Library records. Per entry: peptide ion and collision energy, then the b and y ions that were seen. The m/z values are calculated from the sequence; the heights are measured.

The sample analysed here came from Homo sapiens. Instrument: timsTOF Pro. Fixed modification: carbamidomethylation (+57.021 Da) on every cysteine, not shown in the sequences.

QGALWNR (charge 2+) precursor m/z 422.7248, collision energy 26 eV
> 257.124 [47] b3
> 289.162 [100] y2
> 475.241 [75] y3
> 588.325 [29] y4
> 659.362 [40] y5
> 716.384 [71] y6

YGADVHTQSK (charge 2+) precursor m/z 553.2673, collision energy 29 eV
> 463.251 [100] y4
> 600.310 [26] y5
> 814.405 [57] y7
> 872.390 [59] b8
> 885.442 [88] y8
> 942.464 [58] y9

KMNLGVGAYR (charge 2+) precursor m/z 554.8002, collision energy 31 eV
> 409.219 [58] y3
> 466.241 [57] y4
> 487.270 [65] b4
> 544.291 [34] b5
> 565.309 [78] y5
> 622.331 [76] y6
> 735.415 [5] y7
> 849.458 [100] y8
> 980.498 [31] y9

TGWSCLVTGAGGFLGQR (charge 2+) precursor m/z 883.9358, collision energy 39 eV
> 677.373 [73] y6
> 705.302 [22] b6
> 734.394 [41] y7
> 805.432 [32] y8
> 862.453 [49] y9
> 963.501 [82] y10
> 1033.477 [68] b10
> 1062.569 [100] y11
> 1422.716 [50] y14

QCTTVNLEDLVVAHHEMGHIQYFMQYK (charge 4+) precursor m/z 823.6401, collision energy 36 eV
> 289.096 [65] b2
> 390.144 [65] b3
> 491.192 [65] b4
> 569.275 [48] y4
> 590.260 [66] b5
> 629.308 [42] y9 2+
> 704.303 [59] b6
> 716.344 [77] y5
> 723.339 [79] y11 2+
> 856.390 [80] y13 2+
> 879.407 [41] y6
> 946.430 [45] b8
> 960.438 [65] y15 2+
> 989.461 [88] b17 2+
> 1007.466 [41] y7
> 1009.972 [100] y16 2+
> 1061.457 [61] b9
> 1116.048 [76] y18 2+
> 1173.562 [76] y19 2+
> 1174.541 [51] b10
> 1238.083 [82] y20 2+
> 1288.605 [28] b22 2+
> 1294.625 [73] y21 2+
> 1445.670 [37] y11

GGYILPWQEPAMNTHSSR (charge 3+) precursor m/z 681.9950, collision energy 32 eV
> 391.198 [67] b4
> 486.242 [46] y4
> 722.325 [51] y12 2+
> 770.852 [100] y13 2+
> 827.394 [28] y14 2+
> 832.373 [51] y7
> 903.410 [49] y8
> 915.472 [34] b8
> 1000.463 [58] y9
> 1129.505 [93] y10
> 1257.564 [46] y11
> 1343.645 [51] b12
> 1443.643 [71] y12